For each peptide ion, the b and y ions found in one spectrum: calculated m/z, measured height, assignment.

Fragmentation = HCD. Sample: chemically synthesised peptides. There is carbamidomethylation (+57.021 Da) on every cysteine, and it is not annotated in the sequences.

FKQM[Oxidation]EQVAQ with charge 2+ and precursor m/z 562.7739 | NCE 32
-----
1. 147.076 (999) (y1)
2. 218.114 (689) (y2)
3. 808.366 (270) (b6)
4. 907.434 (250) (b7)
5. 978.471 (170) (b8)
6. 404.687 (120) (b6²⁺)
7. 680.307 (100) (b5)
8. 276.171 (80) (b2)
9. 454.221 (60) (b7²⁺)
10. 551.265 (50) (b4)
11. 317.182 (40) (y3)
12. 340.657 (40) (b5²⁺)
13. 404.229 (30) (b3)
-----

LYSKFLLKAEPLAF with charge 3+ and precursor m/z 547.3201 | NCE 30
-----
1. 166.086 (999) (y1)
2. 237.123 (300) (y2)
3. 645.876 (130) (b11²⁺)
4. 702.419 (130) (b12²⁺)
5. 277.155 (120) (b2)
6. 865.518 (80) (b7)
7. 597.350 (70) (b10²⁺)
8. 752.434 (70) (b6)
9. 639.350 (60) (b5)
10. 737.937 (60) (b13²⁺)
11. 364.187 (30) (b3)
12. 492.282 (30) (b4)
13. 1193.693 (30) (b10)
14. 447.260 (10) (y4)
15. 532.829 (10) (b9²⁺)
16. 638.887 (10) (y11²⁺)
17. 682.403 (10) (y12²⁺)
18. 993.613 (10) (b8)
19. 1064.650 (10) (b9)
-----

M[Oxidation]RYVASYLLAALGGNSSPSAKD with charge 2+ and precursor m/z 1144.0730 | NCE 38
-----
1. 517.262 (999) (y5)
2. 262.140 (639) (y2)
3. 333.177 (240) (y3)
4. 1000.492 (230) (b8)
5. 919.412 (210) (y10)
6. 604.294 (200) (y6)
7. 887.408 (160) (b7)
8. 1255.650 (160) (b11)
9. 420.209 (150) (y4)
10. 1103.533 (140) (y12)
11. 1113.576 (140) (b9)
12. 1032.496 (130) (y11)
13. 862.390 (100) (y9)
14. 1184.613 (100) (b10)
15. 691.326 (90) (y7)
16. 628.329 (70) (b11²⁺)
17. 805.369 (70) (y8)
18. 724.345 (60) (b6)
19. 1174.570 (60) (y13)
20. 566.276 (50) (b4)
21. 637.313 (50) (b5)
22. 1368.734 (50) (b12)
23. 467.207 (30) (b3)
-----

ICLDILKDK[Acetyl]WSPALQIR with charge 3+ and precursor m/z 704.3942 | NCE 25
-----
1. 919.530 (999) (y15²⁺)
2. 697.436 (440) (y6)
3. 862.988 (400) (y14²⁺)
4. 999.546 (310) (y16²⁺)
5. 274.122 (280) (b2)
6. 784.468 (190) (y7)
7. 349.221 (170) (y6²⁺)
8. 805.475 (150) (y13²⁺)
9. 707.874 (120) (b11²⁺)
10. 748.933 (120) (y12²⁺)
11. 1141.629 (100) (b9)
12. 692.391 (80) (y11²⁺)
13. 970.547 (80) (y8)
14. 392.737 (70) (y7²⁺)
15. 615.317 (70) (b5)
16. 571.318 (60) (b9²⁺)
17. 664.358 (60) (b10²⁺)
18. 502.233 (50) (b4)
19. 387.206 (30) (b3)
20. 1255.679 (30) (y10)
21. 1414.740 (30) (b11)
22. 175.119 (20) (y1)
23. 600.383 (20) (y5)
24. 728.401 (20) (b6)
-----

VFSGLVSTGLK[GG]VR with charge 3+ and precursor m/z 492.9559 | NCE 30
-----
1. 874.510 (999) (y7)
2. 686.431 (589) (y5)
3. 787.478 (370) (y6)
4. 516.325 (330) (y3)
5. 247.144 (260) (b2)
6. 973.579 (260) (y8)
7. 274.187 (170) (y2)
8. 629.409 (170) (y4)
9. 175.119 (130) (y1)
10. 504.282 (130) (b5)
11. 394.243 (100) (y6²⁺)
12. 487.293 (90) (y8²⁺)
13. 615.862 (70) (y11²⁺)
14. 437.759 (60) (y7²⁺)
15. 315.208 (50) (y4²⁺)
16. 343.719 (50) (y5²⁺)
17. 334.176 (30) (b3)
18. 391.198 (30) (b4)
19. 572.346 (30) (y10²⁺)
20. 603.350 (30) (b6)
21. 689.396 (30) (y12²⁺)
22. 258.666 (20) (y3²⁺)
23. 1143.684 (20) (y10)
-----

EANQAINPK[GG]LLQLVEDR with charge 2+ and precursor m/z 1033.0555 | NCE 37
-----
1. 1324.758 (999) (y10)
2. 1438.801 (639) (y11)
3. 175.119 (380) (y1)
4. 872.484 (370) (y7)
5. 985.568 (320) (y8)
6. 514.226 (290) (b5)
7. 290.146 (230) (y2)
8. 631.341 (220) (y5)
9. 759.400 (220) (y6)
10. 1551.885 (210) (y12)
11. 443.188 (150) (b4)
12. 419.188 (140) (y3)
13. 315.130 (130) (b3)
14. 518.257 (130) (y4)
15. 662.883 (130) (y10²⁺)
16. 201.087 (90) (b2)
17. 1227.706 (90) (y9)
18. 1622.922 (90) (y13)
19. 627.310 (50) (b6)
20. 968.534 (20) (y16²⁺)
-----

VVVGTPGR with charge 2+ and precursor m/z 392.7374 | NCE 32
-----
1. 586.331 (999) (y6)
2. 487.262 (450) (y5)
3. 199.144 (300) (b2)
4. 175.119 (160) (y1)
5. 329.193 (140) (y3)
6. 685.399 (90) (y7)
7. 430.241 (50) (y4)
-----